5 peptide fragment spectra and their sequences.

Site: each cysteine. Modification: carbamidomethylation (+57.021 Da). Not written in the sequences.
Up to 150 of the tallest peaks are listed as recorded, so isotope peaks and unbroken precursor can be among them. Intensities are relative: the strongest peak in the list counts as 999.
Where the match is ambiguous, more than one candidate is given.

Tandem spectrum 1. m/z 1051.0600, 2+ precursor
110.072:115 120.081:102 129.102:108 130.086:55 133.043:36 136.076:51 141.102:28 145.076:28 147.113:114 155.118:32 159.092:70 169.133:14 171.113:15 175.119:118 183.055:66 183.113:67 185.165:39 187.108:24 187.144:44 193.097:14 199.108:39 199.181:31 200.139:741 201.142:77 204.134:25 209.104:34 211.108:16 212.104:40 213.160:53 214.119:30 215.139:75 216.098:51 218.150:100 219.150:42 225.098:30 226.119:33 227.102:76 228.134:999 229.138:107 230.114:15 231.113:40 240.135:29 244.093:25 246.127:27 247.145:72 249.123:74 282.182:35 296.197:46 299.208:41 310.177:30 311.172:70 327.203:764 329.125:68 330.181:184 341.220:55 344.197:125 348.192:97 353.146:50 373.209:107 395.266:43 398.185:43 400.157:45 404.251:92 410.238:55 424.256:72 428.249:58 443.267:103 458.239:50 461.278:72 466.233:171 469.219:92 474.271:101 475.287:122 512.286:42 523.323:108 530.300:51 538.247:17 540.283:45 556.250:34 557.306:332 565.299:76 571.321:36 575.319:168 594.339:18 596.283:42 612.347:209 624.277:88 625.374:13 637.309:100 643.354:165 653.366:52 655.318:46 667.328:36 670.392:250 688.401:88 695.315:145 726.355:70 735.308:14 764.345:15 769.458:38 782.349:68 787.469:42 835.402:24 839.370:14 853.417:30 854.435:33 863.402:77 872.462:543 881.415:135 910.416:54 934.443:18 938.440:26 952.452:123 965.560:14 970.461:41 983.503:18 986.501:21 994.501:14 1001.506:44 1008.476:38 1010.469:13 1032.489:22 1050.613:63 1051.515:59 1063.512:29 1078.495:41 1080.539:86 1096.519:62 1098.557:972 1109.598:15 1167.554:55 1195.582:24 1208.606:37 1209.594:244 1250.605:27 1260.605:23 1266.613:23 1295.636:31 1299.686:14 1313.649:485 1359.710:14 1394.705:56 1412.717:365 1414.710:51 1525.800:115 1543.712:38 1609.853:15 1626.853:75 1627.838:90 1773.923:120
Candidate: NIVFTIVSQPEPYHASVAK via the M+1 peak (high, 99%)
Mods: none
Molecular formula: C97H150N24O28
Bond coverage: 14 of 18
Residues the ladder does not order: N1-I2, S8-Q9, P12-Y13, S16-V17
Peak assignments: y1 147.113, y2 218.150, y4 404.251, y5 475.287, y6 612.347, y8 872.462, y9 1001.506, y10 1098.557, y12 1313.649, y13 1412.717, y14 1525.800, y15 1626.853, y16 1773.923, b2 228.134, b3 327.203, b4 474.271, b5 575.319, b6 688.401, b7 787.469, y1-H2O 129.102, y1-NH3 130.086, y6-H2O 594.339, y9-H2O 983.503, y10-H2O 1080.539, y11-H2O 1208.606, y11-NH3 1209.594, y12-H2O 1295.636, y13-H2O 1394.705, b2-NH3 211.108, b3-NH3 310.177, b5-H2O 557.306, b6-H2O 670.392, b7-H2O 769.458, a2 200.139, a3 299.208, internal VA 171.113, internal IV-CO 185.165, internal VS 187.108, internal TI-CO 187.144, internal PE-CO 199.108, internal HA 209.104, internal IV 213.160, internal TI 215.139, internal SQ 216.098, internal VF-CO 219.150, internal QP 226.119, internal PE 227.102, internal FT-H2O 231.113, internal VF 247.145, internal FT 249.123, internal VFT-H2O 330.181, internal VFT 348.192, internal PYH 398.185, internal IVSQ 428.249, internal IVFT 461.278, internal PYHA 469.219, internal PYHAS 556.250, internal PEPYH 624.277, internal PYHASV 655.318, internal PEPYHA 695.315, H immonium 110.072, F immonium 120.081, Y immonium 136.076, a2+i 201.142, b2+i 229.138, y15+i 1627.838

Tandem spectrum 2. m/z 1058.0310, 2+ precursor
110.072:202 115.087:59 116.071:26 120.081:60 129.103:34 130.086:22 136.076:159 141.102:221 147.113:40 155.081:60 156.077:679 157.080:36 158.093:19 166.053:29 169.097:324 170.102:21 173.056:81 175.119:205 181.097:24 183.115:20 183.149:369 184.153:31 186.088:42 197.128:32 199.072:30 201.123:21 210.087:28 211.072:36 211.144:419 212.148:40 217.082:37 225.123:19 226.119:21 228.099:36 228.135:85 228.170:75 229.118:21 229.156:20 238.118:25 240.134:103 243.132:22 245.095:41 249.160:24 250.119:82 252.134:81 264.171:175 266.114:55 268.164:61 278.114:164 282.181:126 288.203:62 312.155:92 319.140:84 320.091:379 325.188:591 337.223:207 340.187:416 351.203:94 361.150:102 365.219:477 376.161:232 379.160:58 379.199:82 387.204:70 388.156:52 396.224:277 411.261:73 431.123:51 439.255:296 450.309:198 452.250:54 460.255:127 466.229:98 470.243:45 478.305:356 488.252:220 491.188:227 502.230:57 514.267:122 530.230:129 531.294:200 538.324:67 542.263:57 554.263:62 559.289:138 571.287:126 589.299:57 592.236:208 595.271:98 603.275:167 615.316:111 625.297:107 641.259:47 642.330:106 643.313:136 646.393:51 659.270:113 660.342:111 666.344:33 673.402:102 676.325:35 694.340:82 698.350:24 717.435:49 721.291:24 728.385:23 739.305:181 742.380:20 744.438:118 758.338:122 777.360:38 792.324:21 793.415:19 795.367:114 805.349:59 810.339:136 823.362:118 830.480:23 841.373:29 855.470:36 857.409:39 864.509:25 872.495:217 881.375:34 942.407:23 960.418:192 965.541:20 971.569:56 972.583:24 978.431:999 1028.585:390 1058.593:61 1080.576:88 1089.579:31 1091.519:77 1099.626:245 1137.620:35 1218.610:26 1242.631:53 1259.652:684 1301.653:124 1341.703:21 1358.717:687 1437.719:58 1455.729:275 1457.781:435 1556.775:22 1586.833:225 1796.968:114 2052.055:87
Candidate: NGM[Oxidation]PLEVVCAGVQASNLALR (fairly high, 90%)
Mods: oxidation on M3
Molecular formula: C88H151N27O29S2
Precursor error: -6.5 ppm
Bond coverage: 13 of 19
Residues the ladder does not order: N1-M3, P4-L5, S15-A18
Peak assignments: y1 175.119, y2 288.203, y6 673.402, y7 744.438, y8 872.495, y9 971.569, y10 1028.585, y11 1099.626, y12 1259.652, y13 1358.717, y14 1457.781, y15 1586.833, y17 1796.968, y1-NH3 158.093, y8-NH3 855.470, y12-NH3 1242.631, y13-NH3 1341.703, b6-NH3 641.259, internal AGV 228.135, internal PLE 340.187, internal PLEV 439.255, internal PLEVV 538.324, internal PLEVVC 698.350, y9+i 972.583

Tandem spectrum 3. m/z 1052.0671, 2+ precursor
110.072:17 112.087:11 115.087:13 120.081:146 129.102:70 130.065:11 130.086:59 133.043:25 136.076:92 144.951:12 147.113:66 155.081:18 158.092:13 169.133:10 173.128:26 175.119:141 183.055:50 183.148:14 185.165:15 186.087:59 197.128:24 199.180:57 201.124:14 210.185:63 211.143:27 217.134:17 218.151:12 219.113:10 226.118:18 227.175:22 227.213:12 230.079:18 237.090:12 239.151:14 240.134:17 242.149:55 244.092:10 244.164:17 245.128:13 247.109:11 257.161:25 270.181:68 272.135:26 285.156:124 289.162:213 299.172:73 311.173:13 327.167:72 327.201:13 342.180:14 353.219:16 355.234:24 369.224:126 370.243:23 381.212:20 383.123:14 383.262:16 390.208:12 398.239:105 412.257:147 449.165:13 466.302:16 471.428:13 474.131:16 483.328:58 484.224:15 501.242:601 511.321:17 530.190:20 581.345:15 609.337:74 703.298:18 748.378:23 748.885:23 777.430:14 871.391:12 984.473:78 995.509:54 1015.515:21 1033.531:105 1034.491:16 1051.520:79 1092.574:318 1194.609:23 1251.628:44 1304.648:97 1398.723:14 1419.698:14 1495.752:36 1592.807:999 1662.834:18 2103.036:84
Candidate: IIQGVPPFGPLPALSDPN[Deamidated]NR (fairly high, 95%)
Mods: deamidation on N18
Molecular formula: C96H151N25O28
Precursor error: +1.7 ppm
Bond coverage: 13 of 19
Residues the ladder does not order: P7-F8, P10-L11, P12-L14, S15-D16, P17-N18
Peak assignments: y1 175.119, y2 289.162, y4 501.242, y6 703.298, y9 984.473, y11 1194.609, y12 1251.628, y14 1495.752, y14(2+) 748.378, y15 1592.807, y19(2+) 995.509, b2 227.175, b3 355.234, b4 412.257, b5 511.321, y1-NH3 158.092, y2-NH3 272.135, a2 199.180, a5 483.328, internal GP 155.081, internal VP-CO 169.133, internal LS-CO 173.128, internal PL-CO 183.148, internal QG 186.087, internal VP 197.128, internal LS 201.124, internal PL 211.143, internal PF-CO 217.134, internal N[Deamidated]N 230.079, internal IQ 242.149, internal PF 245.128, internal QGV 285.156, internal IQG 299.172, internal PPF 342.180, internal IQGV 398.239, internal PPFGPL 609.337, R-NH3 immonium 112.087, F immonium 120.081, y14(2+)+i 748.885

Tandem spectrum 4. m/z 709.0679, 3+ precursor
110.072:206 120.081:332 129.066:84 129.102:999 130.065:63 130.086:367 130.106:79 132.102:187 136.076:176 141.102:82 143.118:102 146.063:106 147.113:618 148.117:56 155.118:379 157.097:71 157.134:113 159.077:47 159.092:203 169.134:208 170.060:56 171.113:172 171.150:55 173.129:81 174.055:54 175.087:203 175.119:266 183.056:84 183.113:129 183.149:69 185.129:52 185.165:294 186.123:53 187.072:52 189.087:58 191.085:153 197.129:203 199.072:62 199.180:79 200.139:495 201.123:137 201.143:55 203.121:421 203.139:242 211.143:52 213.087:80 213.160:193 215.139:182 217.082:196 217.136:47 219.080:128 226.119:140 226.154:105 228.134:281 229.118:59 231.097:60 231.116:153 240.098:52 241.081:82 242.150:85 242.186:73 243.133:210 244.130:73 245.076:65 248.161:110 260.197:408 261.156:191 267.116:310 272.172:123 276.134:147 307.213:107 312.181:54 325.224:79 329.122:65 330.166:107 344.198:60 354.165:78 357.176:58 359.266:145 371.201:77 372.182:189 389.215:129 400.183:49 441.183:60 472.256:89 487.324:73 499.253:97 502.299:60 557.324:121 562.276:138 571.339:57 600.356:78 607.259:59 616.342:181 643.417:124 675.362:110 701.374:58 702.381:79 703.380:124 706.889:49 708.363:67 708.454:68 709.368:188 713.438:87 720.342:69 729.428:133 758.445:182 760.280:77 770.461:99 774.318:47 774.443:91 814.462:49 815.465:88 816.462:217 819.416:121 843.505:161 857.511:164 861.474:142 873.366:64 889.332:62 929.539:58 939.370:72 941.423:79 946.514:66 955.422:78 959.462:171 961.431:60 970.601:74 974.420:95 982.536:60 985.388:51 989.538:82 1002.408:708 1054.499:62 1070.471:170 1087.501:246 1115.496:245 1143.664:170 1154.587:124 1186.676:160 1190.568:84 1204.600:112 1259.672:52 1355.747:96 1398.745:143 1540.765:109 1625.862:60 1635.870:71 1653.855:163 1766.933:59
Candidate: KPVFQLGPN[Deamidated]GDKEEIIVLK (high, 98%)
Mods: deamidation on N9
Molecular formula: C98H161N23O29
Precursor error: -0.6 ppm
Bond coverage: 12 of 18
Residues the ladder does not order: K1-P2, F4-Q5, P8-N9, G10-D11, K12-E14
Peak assignments: y1 147.113, y2 260.197, y3 359.266, y10 1143.664, y12 1355.747, y13(2+) 706.889, b2 226.154, b3 325.224, b5 600.356, b6 713.438, b7 770.461, b9 982.536, b11 1154.587, b14 1540.765, b15 1653.855, b16 1766.933, y1-H2O 129.102, y1-NH3 130.086, y2-H2O 242.186, b3-H2O 307.213, b4-NH3(2+) 228.134, a15 1625.862, internal PVF 344.198, internal EEI-H2O 354.165, internal EEI 372.182, internal FQL 389.215, internal PVFQ 472.256, F immonium 120.081, y1-H2O+i 130.106, y1+i 148.117

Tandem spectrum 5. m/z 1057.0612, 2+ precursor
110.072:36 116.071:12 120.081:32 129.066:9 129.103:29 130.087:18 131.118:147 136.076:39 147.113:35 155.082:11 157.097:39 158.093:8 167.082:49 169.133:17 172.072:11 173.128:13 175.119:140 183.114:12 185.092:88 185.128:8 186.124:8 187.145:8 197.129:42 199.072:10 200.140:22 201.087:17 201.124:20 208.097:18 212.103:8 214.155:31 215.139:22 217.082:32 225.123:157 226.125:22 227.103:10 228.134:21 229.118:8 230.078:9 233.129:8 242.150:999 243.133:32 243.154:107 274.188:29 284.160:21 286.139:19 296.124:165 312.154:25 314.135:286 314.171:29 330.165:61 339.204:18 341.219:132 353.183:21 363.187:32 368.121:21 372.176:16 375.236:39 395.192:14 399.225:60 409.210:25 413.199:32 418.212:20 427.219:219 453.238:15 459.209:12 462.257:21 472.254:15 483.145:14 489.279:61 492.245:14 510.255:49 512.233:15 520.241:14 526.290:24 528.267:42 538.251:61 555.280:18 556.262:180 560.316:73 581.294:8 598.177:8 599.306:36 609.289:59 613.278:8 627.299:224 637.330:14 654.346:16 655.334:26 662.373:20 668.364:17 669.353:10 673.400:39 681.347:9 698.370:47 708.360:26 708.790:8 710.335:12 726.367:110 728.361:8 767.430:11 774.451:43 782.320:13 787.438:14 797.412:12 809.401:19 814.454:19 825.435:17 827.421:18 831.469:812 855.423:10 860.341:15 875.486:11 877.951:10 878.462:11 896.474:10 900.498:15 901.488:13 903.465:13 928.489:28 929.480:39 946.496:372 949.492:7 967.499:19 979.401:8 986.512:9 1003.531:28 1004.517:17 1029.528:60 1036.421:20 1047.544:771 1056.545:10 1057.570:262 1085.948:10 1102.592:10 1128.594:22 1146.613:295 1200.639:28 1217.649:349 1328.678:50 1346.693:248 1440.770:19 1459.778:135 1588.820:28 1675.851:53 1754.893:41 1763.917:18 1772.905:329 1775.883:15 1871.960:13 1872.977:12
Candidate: LQVPSELEAVTN[Deamidated]GTLANTVR (high, 99%)
Mods: deamidation on N12
Molecular formula: C90H153N25O33
Precursor error: +0.7 ppm
Bond coverage: 18 of 19
Residues the ladder does not order: L1-Q2
Peak assignments: y1 175.119, y2 274.188, y3 375.236, y4 489.279, y5 560.316, y6 673.400, y7 774.451, y8 831.469, y9 946.496, y10 1047.544, y11 1146.613, y12 1217.649, y13 1346.693, y14 1459.778, y15 1588.820, y16 1675.851, y17 1772.905, y18 1871.960, b2 242.150, b3 341.219, b6 654.346, b7 767.430, b8 896.474, y1-NH3 158.093, y4-NH3 472.254, y9-H2O 928.489, y10-H2O 1029.528, y11-H2O 1128.594, y13-H2O 1328.678, y17-H2O 1754.893, y17-H2O(2+) 877.951, b2-NH3 225.123, b9-H2O 949.492, a2 214.155, internal PS-CO 157.097, internal PS-H2O 167.082, internal VP-CO 169.133, internal VT-CO 173.128, internal VT-H2O 183.114, internal PS 185.092, internal LA 185.128, internal TL-CO 187.145, internal VP 197.129, internal SE-H2O 199.072, internal QV-CO 200.140, internal EA 201.087, internal VT 201.124, internal TL 215.139, internal SE 217.082, internal QV 228.134, internal EL 243.133, internal VPS 284.160, internal PSE-H2O 296.124, internal SEL-H2O 312.154, internal PSE 314.135, internal LEA 314.171, internal SEL 330.165, internal ELE 372.176, internal VPSE 413.199, internal PSEL 427.219, internal SELE 459.209, internal PSELE 556.262, internal PSELEA 627.299, b2-NH3+i 226.125, b2+i 243.154, y17-H2O(2+)+i 878.462, y18+i 1872.977

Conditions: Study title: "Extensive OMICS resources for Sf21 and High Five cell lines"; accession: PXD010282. Species in the dataset: Spodoptera frugiperda and Trichoplusia ni. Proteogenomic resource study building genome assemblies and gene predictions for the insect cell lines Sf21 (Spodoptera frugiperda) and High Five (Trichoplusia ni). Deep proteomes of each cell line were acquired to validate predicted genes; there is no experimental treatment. The proteins had been digested by trypsin. Multiply charged fragments may be listed at their singly charged m/z, since the data were charge-deconvoluted.